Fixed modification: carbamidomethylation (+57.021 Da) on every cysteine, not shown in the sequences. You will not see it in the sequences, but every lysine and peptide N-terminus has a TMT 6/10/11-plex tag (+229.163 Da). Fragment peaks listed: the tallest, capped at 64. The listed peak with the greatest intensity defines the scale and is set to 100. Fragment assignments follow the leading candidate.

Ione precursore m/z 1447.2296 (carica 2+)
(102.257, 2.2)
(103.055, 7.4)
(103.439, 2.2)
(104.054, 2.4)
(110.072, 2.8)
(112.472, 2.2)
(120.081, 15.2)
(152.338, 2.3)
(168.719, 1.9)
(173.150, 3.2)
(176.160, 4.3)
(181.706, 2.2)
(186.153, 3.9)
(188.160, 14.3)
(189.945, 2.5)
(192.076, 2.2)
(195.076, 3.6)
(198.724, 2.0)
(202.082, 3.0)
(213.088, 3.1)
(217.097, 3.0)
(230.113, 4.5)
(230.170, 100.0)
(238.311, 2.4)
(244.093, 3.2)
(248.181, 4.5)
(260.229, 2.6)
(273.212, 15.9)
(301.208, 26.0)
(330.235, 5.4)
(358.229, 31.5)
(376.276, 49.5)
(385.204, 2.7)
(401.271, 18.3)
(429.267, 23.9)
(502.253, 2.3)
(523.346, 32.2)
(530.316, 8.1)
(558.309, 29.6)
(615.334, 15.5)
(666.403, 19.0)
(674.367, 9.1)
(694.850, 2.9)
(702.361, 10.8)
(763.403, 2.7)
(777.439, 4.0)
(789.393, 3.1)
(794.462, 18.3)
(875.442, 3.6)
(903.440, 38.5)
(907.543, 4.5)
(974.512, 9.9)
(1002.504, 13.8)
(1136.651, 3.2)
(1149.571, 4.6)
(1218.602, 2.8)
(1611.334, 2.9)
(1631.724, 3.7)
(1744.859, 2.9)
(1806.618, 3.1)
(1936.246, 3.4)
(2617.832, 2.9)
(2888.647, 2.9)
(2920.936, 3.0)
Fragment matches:
376.28,y_1 +K
523.35,y_2 +F
666.40,y_3 +E[Methyl]
794.46,y_4 +Q
907.54,y_5 +I
1136.65,y_7 +TQ
301.21,b_1 +A
358.23,b_2 +G
429.27,b_3 +A
558.31,b_4 +E
615.33,b_5 +G
702.36,b_6 +S
789.39,b_7 +S
903.44,b_8 +N
1002.50,b_9 +V
1149.57,b_10 +F
777.44,y_4-NH3
1218.60,b_11-H2O
273.21,a_1
330.24,a_2
401.27,a_3
530.32,a_4
674.37,a_6
875.44,a_8
974.51,a_9
202.08,SN internal
230.11,QT internal
244.09,DQ internal
104.05,Imm-M
120.08,Imm-F
230.17,intact tag
Candidate: AGAEGSSNVFSMFDQTQIQE[Methyl]FK
P(correct): 0.90
Mods: methylation on E20; Molecular formula: C122[13C]8H199N29[15N]2O41S; Error: +2.7 ppm; Intensity explained: 83%; Protein match: Myosin regulatory light chain 11 (Myl11, P97457); Protein positions: 10-31; Species: Mus musculus; Precursor neutral mass: 2892.445 Da; Residues the ladder does not order: S11-Q15, T16-Q17

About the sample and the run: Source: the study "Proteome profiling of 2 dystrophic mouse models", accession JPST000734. Sample species: Mus musculus. The sample: strain: C57BL/6 background; material: tibialis anterior muscle; health: mixed: healthy and Duchenne muscular dystrophy models; time: 16 weeks of age; multiplexed genotypes: wild type, mdx, mdx52 (3 mice each); fraction: IEF fraction 32. The digest was prepared with trypsin. Note that the data were acquired on Q Exactive with HCD fragmentation.